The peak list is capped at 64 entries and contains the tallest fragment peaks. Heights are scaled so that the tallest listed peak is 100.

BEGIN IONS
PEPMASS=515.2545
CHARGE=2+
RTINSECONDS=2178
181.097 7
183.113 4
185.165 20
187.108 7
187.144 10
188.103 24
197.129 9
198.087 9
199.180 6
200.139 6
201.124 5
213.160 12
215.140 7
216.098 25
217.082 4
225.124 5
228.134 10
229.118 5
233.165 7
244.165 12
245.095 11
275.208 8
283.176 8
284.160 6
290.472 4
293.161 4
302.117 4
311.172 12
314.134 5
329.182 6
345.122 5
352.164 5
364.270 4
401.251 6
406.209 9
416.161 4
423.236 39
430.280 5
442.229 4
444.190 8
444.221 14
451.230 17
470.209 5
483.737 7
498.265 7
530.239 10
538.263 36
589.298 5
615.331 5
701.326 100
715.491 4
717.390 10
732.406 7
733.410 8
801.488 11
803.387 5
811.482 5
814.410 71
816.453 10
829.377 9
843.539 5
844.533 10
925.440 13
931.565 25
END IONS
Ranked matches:
* NTLYDTFR - 0.98
Chemical formula: C46H68N12O15 | Monoisotopic mass: 1028.4927 Da | Share of listed intensity explained: 48% | Cleavages seen: 4 of 7 | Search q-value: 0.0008 | Species: Chlorobaculum tepidum | Precursor neutral mass: 1028.494 Da | Residues whose order the peaks leave open: N1-T2, T6-R8
Fragment annotation:
187.144: internal-TL-CO
188.103: a2
197.129: internal-TL-H2O
198.087: b2-H2O
215.140: internal-TL
216.098: b2
217.082: internal-DT
311.172: b3-H2O
329.182: b3
406.209: y3-NH3
423.236: y3
538.263: y4
701.326: y5
814.410: y6

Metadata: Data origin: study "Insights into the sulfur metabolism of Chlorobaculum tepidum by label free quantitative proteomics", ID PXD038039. organism=Chlorobaculum tepidum TLS. Enzymatic digestion was performed using trypsin. The method of fragmentation was HCD.